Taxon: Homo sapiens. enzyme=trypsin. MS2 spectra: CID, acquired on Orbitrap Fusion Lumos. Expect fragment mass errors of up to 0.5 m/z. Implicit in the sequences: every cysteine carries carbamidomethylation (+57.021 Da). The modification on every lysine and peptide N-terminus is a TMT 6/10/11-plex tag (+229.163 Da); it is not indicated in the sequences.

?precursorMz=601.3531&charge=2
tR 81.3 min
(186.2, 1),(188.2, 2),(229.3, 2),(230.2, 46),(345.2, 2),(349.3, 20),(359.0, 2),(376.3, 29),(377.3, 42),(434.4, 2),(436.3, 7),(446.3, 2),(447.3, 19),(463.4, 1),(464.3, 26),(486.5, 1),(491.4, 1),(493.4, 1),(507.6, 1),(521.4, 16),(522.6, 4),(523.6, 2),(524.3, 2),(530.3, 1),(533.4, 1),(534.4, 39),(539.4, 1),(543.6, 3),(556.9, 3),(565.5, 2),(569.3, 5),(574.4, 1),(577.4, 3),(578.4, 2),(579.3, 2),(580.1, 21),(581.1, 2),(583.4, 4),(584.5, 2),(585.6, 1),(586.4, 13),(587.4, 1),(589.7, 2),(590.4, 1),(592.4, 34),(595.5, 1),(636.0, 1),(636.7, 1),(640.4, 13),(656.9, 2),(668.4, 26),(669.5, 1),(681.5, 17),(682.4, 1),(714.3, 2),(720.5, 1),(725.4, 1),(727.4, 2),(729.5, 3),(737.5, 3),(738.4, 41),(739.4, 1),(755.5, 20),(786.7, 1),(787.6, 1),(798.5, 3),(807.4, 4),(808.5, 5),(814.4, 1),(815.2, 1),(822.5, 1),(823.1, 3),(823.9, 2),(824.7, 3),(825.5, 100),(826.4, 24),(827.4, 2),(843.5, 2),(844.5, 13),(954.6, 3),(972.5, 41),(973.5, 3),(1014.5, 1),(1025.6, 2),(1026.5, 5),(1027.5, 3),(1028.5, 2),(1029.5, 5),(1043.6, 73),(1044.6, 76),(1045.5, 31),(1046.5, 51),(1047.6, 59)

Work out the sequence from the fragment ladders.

The uncharged mass of the precursor at m/z 601.3531 (2+) is 1200.692 Da.

For the y series, read from the C-terminus and start from water plus a proton (19.018):
y1 376.3: +357.3 = K(+229.16)
y2 447.3: +71.0 = A
y3 534.4: +87.1 = S
y4 681.5: +147.1 = F
y5 738.4: +56.9 = G
y6 825.5: +87.1 = S
Interval from the last y ion to the full peptide (MH+): 376.2 = F with the terminal +229.16

b series, read from the N-terminus, beginning at a proton (1.007):
b1 377.3: +376.3 = F with the terminal +229.16
b2 464.3: +87.0 = S
b3 521.4: +57.1 = G
b4 668.4: +147.0 = F
b5 755.5: +87.1 = S
Step from the final b ion to the whole peptide (MH+ - H2O): 428.2 = tentatively A + K(+229.16), order unknown

The peptide comes out as FSGFSAK, calculated mass 1200.691 Da.

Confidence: 0.99
Identified fragments: y1 376.3, y2 447.3, y3 534.4, y4 681.5, y5 738.4, y6 825.5, b1 377.3, b2 464.3, b3 521.4, b4 668.4, b5 755.5, y6-H2O 807.4, b2-H2O 446.3, b5-H2O 737.5, a1 349.3, a2 436.3, a4 640.4, a5 727.4, a6 798.5, parent-H2O++ 592.4, b4 iso1 669.5, y4 iso1 682.4, y5 iso1 739.4